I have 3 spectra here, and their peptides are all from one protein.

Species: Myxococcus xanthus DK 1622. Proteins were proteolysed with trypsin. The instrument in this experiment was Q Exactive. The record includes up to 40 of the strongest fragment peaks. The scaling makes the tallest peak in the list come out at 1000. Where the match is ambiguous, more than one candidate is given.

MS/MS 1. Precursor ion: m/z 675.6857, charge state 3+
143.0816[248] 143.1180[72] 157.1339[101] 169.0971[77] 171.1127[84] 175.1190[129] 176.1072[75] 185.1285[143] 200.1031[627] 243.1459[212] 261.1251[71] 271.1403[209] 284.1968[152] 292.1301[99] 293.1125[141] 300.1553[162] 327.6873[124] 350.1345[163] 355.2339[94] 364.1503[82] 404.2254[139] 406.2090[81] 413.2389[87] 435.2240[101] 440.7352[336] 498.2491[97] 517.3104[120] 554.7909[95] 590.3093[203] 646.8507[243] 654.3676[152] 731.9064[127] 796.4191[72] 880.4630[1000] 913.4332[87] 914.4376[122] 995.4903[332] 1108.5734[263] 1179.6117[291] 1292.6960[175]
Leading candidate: AAGAYEGILALDPEHLASAR
Est. probability: 0.99
Annotation:
y8: 880.4630
b3: 200.1031
y8^2: 440.7352
y9: 995.4903
y11: 1179.6117
y10: 1108.5734
b2: 143.0816
y12^2: 646.8507
a4: 243.1459
b4: 271.1403
y11^2: 590.3093
y12: 1292.6960
int(YEG): 350.1345
int(EGI): 300.1553
int(GIL): 284.1968
y6: 654.3676
int(LA): 185.1285
int(YE): 293.1125
y4: 404.2254
y1: 175.1190
y14^2: 731.9064
y6^2: 327.6873
y5: 517.3104
int(LA-CO): 157.1339
int(GAY): 292.1301
y9^2: 498.2491
y10^2: 554.7909
int(GILA): 355.2339
int(EGIL): 413.2389
int(GI): 171.1127
int(AYE): 364.1503
int(GI-CO): 143.1180
y15^2: 796.4191

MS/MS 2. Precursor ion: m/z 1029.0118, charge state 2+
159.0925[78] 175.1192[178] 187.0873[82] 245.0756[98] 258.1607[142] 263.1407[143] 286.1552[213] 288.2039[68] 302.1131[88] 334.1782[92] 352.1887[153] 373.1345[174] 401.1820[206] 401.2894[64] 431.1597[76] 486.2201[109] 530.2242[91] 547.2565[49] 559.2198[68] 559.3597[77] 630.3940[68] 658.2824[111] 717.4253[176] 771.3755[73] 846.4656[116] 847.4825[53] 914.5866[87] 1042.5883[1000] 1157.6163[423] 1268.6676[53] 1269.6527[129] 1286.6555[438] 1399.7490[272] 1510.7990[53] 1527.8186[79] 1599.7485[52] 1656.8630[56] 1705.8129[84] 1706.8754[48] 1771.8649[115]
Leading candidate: VWDEQLEDPVESASALLR
Est. probability: 0.99
Annotation:
y10: 1042.5883
y12: 1286.6555
y11: 1157.6163
y13: 1399.7490
b2: 286.1552
b3: 401.1820
y1: 175.1192
y7: 717.4253
int(DEQ): 373.1345
a2: 258.1607
y12-NH3: 1269.6527
y8: 846.4656
y16: 1771.8649
b5: 658.2824
int(DEQL): 486.2201
int(DE): 245.0756
b4: 530.2242
int(WD): 302.1131
y14: 1527.8186
imm W: 159.0925
y5: 559.3597
int(WDE): 431.1597
b6: 771.3755
y6: 630.3940
y2: 288.2039
y3: 401.2894
y15: 1656.8630
y14-NH3: 1510.7990
y12-H2O: 1268.6676

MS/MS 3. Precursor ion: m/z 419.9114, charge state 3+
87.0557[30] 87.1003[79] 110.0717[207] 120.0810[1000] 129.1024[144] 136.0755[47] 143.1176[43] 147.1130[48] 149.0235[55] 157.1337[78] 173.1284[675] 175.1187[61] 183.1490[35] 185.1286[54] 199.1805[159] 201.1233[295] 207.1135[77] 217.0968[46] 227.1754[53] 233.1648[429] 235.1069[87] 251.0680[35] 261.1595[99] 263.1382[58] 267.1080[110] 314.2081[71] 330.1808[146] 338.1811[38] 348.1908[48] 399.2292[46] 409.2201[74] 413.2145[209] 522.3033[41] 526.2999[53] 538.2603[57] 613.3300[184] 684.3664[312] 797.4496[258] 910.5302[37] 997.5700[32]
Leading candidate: LFSLLASIHEK
Est. probability: 0.99
Annotation:
imm F: 120.0810
int(SL-CO): 173.1284
a2: 233.1648
y6: 684.3664
int(SL): 201.1233
y7: 797.4496
y3: 413.2145
imm H: 110.0717
y5: 613.3300
int(LL-CO): 199.1805
b3-H2O: 330.1808
y1-H2O: 129.1024
int(HE): 267.1080
b2: 261.1595
int(FS): 235.1069
int(LA-CO): 157.1337
y3^2: 207.1135
int(ASIH): 409.2201
int(SLL): 314.2081
int(LA): 185.1286
y4: 526.2999
int(LL): 227.1754
y1: 147.1130
b3: 348.1908
int(FS-H2O): 217.0968
y7^2: 399.2292
int(SIH): 338.1811
y8: 910.5302
y9: 997.5700

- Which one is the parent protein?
  Adventurous gliding motility protein AgmK (agmK, Q1D2V1).